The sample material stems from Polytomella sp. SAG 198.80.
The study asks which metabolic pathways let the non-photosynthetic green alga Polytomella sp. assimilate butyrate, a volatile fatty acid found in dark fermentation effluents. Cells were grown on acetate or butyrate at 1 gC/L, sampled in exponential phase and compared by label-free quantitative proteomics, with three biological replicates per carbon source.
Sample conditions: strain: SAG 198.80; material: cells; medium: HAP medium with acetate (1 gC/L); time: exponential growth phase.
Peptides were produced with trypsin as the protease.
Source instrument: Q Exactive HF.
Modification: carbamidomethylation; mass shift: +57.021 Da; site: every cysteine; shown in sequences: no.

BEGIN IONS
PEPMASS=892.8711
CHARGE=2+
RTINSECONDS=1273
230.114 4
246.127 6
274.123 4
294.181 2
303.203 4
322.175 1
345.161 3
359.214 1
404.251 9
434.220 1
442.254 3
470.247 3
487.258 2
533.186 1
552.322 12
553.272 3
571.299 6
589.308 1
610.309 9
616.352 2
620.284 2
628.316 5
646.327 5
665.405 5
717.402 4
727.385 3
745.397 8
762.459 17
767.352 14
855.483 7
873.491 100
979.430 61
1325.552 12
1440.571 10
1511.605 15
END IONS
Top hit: CLADSSGDPDFGEVCR
P(correct): 0.90
Chemical formula: C71H109N21O29S2 | Monoisotopic mass: 1783.7141 Da | Error: +7.6 ppm | Intensity explained: 37% | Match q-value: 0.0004 | Residues whose order the peaks leave open: C1-L2, S5-D8, P9-D10, G12-E13, V14-R16
Fragment matches:
246.13  a2
274.12  b2
345.16  b3
434.22  y3
620.28  y5
767.35  y6
979.43  y8
1325.55  y12
1440.57  y13
1511.61  y14